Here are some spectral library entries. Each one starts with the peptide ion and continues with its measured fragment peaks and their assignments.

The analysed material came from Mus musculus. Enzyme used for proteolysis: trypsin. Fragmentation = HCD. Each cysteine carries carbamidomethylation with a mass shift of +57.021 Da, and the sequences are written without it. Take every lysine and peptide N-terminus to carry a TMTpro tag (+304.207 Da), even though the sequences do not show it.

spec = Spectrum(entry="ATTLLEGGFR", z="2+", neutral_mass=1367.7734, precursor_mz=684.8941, peaks=[(120.0809,0.11,"F immonium"),(158.0925,0.07,"y1-17"),(175.1191,0.16,"y1"),(177.1021,0.01),(179.1701,0.01),(185.0924,0.01),(190.0980,0.01),(230.1704,0.06),(232.1769,0.02),(233.1805,0.03),(305.1606,0.04,"y2-17"),(305.2143,0.03,"tag ion"),(321.2097,0.01),(337.2146,0.01),(348.2566,0.03,"a1"),(362.1823,0.03,"y3-17"),(376.2518,0.11,"b1"),(419.2040,0.06,"y4-17"),(436.2308,0.35,"y4"),(477.3002,0.04,"b2"),(548.2467,0.02,"y5-17"),(560.3375,0.02,"b3-18"),(565.2737,0.02,"y5"),(578.3478,0.07,"b3"),(661.3328,0.01,"y6-17"),(662.8818,0.09),(663.4371,0.02,"a4"),(673.4200,0.02,"b4-18"),(675.8906,0.09,"precursor-18^2"),(677.3820,0.02),(678.3577,0.04,"y6"),(691.4315,0.15,"b4"),(776.5203,0.01,"a5"),(791.4404,0.03,"y7"),(804.5159,0.12,"b5"),(892.4882,0.06,"y8"),(933.5590,0.17,"b6"),(990.5779,0.02,"b7"),(993.5370,0.16,"y9"),(1047.5996,0.07,"b8"),(1064.5728,0.06),(1136.6082,0.06),(1139.6190,0.09),(1163.6202,0.02),(1164.6187,0.03),(1166.6750,0.01),(1167.6323,0.02),(1169.6349,0.02),(1189.6302,0.01),(1190.6238,0.08),(1193.6350,0.04),(1194.6377,0.04),(1196.6367,0.05),(1206.6478,0.18),(1207.6451,0.66),(1208.6454,1.00),(1211.6558,0.43),(1212.6598,0.44),(1213.6636,0.47),(1234.6393,0.02),(1236.6436,0.04),(1237.6429,0.06),(1240.6573,0.03),(1242.6606,0.03)])
Probability: 0.99

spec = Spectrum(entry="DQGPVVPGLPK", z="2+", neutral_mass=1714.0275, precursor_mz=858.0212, peaks=[(136.0759,0.02),(155.0814,0.03,"int(GP)"),(169.1338,0.01,"int(PV-28)"),(175.1190,0.02),(197.1288,0.01,"int(PV)"),(230.1704,0.07),(232.1769,0.02),(233.1800,0.04),(254.1503,0.01,"int(GPV)"),(305.2145,0.06,"tag ion"),(388.2886,0.02),(418.2982,0.03),(420.2419,0.21,"b1"),(451.3212,0.07,"y1"),(520.3052,0.02,"a2"),(522.3584,0.02),(547.3710,0.02),(548.3010,0.13,"b2"),(548.3737,0.72,"y2"),(605.3227,0.15,"b3"),(620.3563,0.01),(651.4012,0.01),(654.3952,0.01),(655.3958,0.01),(659.4067,0.01),(660.4092,0.01),(661.4567,0.08,"y3"),(702.3750,0.03,"b4"),(718.4796,0.04,"y4"),(773.4486,0.14,"a5"),(793.4759,0.01),(797.5213,0.02),(800.4493,0.01),(801.4433,0.45,"b5"),(814.5287,0.02),(815.5318,1.00,"y5"),(824.4444,0.01),(849.0176,0.03,"precursor-18^2"),(849.5065,0.03,"precursor-17^2"),(872.5165,0.13,"a6"),(882.4998,0.02,"b6-18"),(883.4886,0.02,"b6-17"),(899.5078,0.02),(900.5117,0.89,"b6"),(914.5996,0.10,"y6"),(923.5177,0.02),(1053.4661,0.02),(1054.4672,0.04),(1054.5852,0.08,"b8"),(1096.6299,0.02),(1110.7234,0.06,"y8"),(1139.6743,0.06,"a9"),(1167.6648,0.22,"b9"),(1194.6301,0.01),(1278.7836,0.01,"y10-17"),(1295.8048,0.03,"y10"),(1298.6923,0.01),(1485.8665,0.02),(1552.9221,0.03),(1553.9097,0.10),(1554.9106,0.11),(1556.9221,0.04),(1557.9196,0.08),(1558.9202,0.09)])
Probability: 0.99

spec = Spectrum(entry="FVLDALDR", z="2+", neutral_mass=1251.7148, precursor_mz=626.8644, peaks=[(120.0809,0.04,"F immonium"),(121.2881,0.03),(121.3992,0.04),(121.7338,0.02),(121.8452,0.02),(121.9568,0.03),(122.0679,0.02),(157.1083,0.02,"y1-18"),(158.0561,0.03),(158.0925,0.08,"y1-17"),(175.1190,0.90,"y1"),(229.1185,0.04,"int(LD)"),(230.1704,0.06),(232.1772,0.02),(233.1796,0.03),(255.1087,0.02),(273.1196,0.13,"y2-17"),(290.1460,0.03,"y2"),(300.1557,0.03,"int(LDA)"),(305.2148,0.05,"tag ion"),(386.2035,0.03,"y3-17"),(390.2347,0.02),(403.2305,0.02,"y3"),(424.2879,0.05,"a1"),(425.7541,0.02),(451.3201,0.02),(452.2836,0.16,"b1"),(457.2405,0.03,"y4-17"),(474.2676,1.00,"y4"),(523.3563,0.02,"a2"),(551.3524,0.18,"b2"),(572.2684,0.03,"y5-17"),(589.2947,0.05,"y5"),(605.8521,0.02),(614.3876,0.02),(617.8599,0.05,"precursor-18^2"),(664.4359,0.11,"b3"),(702.3776,0.07,"y6"),(779.4631,0.77,"b4"),(801.4473,0.12,"y7"),(850.5005,0.23,"b5"),(917.4753,0.02),(918.4747,0.03),(923.4926,0.02),(948.5170,0.05),(963.5840,0.09,"b6"),(1005.5352,0.02),(1020.5508,0.05),(1023.5596,0.10),(1074.5621,0.07),(1077.5693,0.03),(1078.6123,0.38,"b7"),(1079.5764,0.04),(1080.5796,0.06),(1090.5897,0.18),(1091.5868,0.61),(1092.5864,0.89),(1095.5967,0.41),(1096.6011,0.45),(1097.6041,0.68),(1119.5785,0.02),(1120.5833,0.04),(1121.5846,0.05),(1125.6005,0.03)])
Probability: 0.99

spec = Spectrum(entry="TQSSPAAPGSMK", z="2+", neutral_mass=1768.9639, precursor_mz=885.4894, peaks=[(156.0539,0.02),(157.0549,0.02),(230.1702,0.09),(232.1769,0.03),(233.1799,0.04),(240.1349,0.02,"int(PAA)"),(256.1304,0.02,"int(SPA)"),(296.0777,0.02),(305.2146,0.07,"tag ion"),(317.1723,0.02),(334.4258,0.02),(362.2365,0.03),(406.2617,0.14,"b1"),(415.7848,0.02),(430.5381,0.02),(451.3203,0.20,"y1"),(506.3282,0.02,"a2"),(534.3204,0.09,"b2"),(558.5923,0.02),(575.3141,0.02,"y9^2"),(580.9852,0.03),(582.3613,0.06,"y2"),(593.3617,0.02,"a3"),(594.0880,0.02),(603.3414,0.03,"b3-18"),(621.3528,0.14,"b3"),(652.3969,0.06),(663.3287,0.03),(663.3852,0.03),(669.3918,0.07,"y3"),(671.3138,0.02),(680.3917,0.11,"a4"),(690.3748,0.04,"b4-18"),(692.8034,0.02),(708.3855,0.35,"b4"),(726.4133,0.05,"y4"),(787.1719,0.02),(818.4247,0.05),(823.4675,1.00,"y5"),(834.4108,0.09),(848.4818,0.04,"a6"),(876.4774,0.34,"b6"),(894.5038,0.18,"y6"),(919.5150,0.10,"a7"),(947.5121,0.61,"b7"),(965.5340,0.05,"y7"),(1027.7925,0.02),(1062.5933,0.36,"y8"),(1101.5795,0.03,"b9"),(1147.6630,0.02),(1149.6246,0.10,"y9"),(1188.6157,0.04,"b10"),(1236.6559,0.04,"y10"),(1291.6681,0.02,"a11"),(1319.6582,0.05,"b11"),(1364.7164,0.05,"y11"),(1465.7622,0.05),(1537.8021,0.04),(1592.8373,0.04),(1607.8452,0.06),(1608.8429,0.21),(1609.8414,0.31),(1612.8513,0.12),(1614.8605,0.17)])
Probability: 0.99

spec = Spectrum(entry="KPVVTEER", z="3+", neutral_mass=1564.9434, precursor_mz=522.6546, peaks=[(136.0757,0.04),(147.1395,0.03),(158.0923,0.04,"y1-17"),(168.1132,0.23),(175.1190,0.29,"y1"),(196.1080,0.04),(230.1702,0.11),(232.1770,0.03),(233.1803,0.07),(304.1616,0.44,"y2"),(305.2150,0.07,"tag ion"),(355.2649,0.08),(369.2619,0.24,"b1^2"),(384.1617,0.05),(385.7353,0.08),(399.7332,0.06),(451.3199,0.18),(453.3251,0.06),(456.7546,0.09),(467.3225,0.08,"b3^2"),(474.2693,0.04),(475.3200,0.09),(508.3416,0.04,"b4-17^2"),(513.3106,0.03),(513.8183,0.57),(514.2679,0.16),(516.6525,0.03,"precursor-18^3"),(516.8568,0.08,"b4^2"),(552.3664,0.03),(567.3820,0.06,"b5^2"),(576.3844,0.05),(577.3799,0.04),(622.8972,0.05,"b6-18^2"),(631.9023,0.39,"b6^2"),(659.4421,0.05),(661.3998,0.17),(667.8941,0.05),(694.4048,0.03),(696.4243,0.16,"b7^2"),(702.4150,0.07),(702.9124,0.58),(703.4116,1.00),(705.9199,0.34),(717.4103,0.05),(717.9108,0.08),(719.9191,0.04),(737.5142,0.03,"b1"),(798.4586,0.04),(829.4402,0.41,"y7"),(848.4745,0.07),(849.5266,0.04),(866.4919,0.05),(868.5080,0.04),(883.4385,0.03),(884.4405,0.04),(884.5082,0.05),(887.4562,0.03),(888.4536,0.08),(1243.6796,0.11),(1245.6798,0.17),(1249.7015,0.05),(1251.7040,0.05),(1253.7039,0.04),(1255.7162,0.05)])
Probability: 0.98